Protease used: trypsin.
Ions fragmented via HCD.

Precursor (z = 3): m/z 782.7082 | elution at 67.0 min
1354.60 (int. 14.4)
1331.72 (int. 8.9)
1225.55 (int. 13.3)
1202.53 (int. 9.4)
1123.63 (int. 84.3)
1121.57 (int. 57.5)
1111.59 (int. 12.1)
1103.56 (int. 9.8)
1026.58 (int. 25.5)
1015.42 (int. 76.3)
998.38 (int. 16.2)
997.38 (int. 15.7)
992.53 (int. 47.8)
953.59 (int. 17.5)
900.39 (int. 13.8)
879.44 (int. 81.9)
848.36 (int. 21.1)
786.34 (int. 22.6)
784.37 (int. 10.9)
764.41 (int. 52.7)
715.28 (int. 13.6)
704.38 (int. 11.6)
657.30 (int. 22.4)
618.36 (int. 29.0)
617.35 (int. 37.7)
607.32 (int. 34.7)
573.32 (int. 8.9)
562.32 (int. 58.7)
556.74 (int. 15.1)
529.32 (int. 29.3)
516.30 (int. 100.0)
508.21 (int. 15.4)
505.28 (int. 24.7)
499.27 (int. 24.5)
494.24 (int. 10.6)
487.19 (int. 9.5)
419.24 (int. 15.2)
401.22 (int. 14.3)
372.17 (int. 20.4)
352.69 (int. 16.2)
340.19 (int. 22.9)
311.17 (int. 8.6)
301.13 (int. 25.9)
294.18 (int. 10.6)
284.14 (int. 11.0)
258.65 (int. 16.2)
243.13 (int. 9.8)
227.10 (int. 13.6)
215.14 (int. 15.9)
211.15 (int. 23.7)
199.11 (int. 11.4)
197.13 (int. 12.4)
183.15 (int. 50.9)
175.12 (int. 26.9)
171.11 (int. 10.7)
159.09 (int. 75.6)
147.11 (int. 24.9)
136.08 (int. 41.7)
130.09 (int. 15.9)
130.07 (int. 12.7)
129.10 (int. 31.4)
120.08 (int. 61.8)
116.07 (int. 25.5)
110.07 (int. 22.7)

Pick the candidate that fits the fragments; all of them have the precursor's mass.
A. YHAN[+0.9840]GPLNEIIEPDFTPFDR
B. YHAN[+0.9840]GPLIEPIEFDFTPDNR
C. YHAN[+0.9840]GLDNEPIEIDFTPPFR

The answer is C. Matching b and y ions: 4 for A, 4 for B and 18 for C.

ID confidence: almost certain
Marked peaks:
y1: 175.12
y3: 419.24
y4: 516.30
y4²⁺: 258.65
y5: 617.35
y6: 764.41
y7: 879.44
y8: 992.53
y9: 1121.57
b2: 301.13
b3: 372.17
b4: 487.19
b6: 657.30
b9: 1015.42
b9²⁺: 508.21
b10²⁺: 556.74
b11: 1225.55
b12: 1354.60
y9-H2O: 1103.56
b9-NH3: 998.38
internal-GL: 171.11
internal-PI-CO: 183.15
internal-TP: 199.11
internal-PI: 211.15
internal-IE-CO: 215.14
internal-EP: 227.10
internal-IE: 243.13
internal-EPI: 340.19
imm(H): 110.07
imm(F): 120.08
imm(Y): 136.08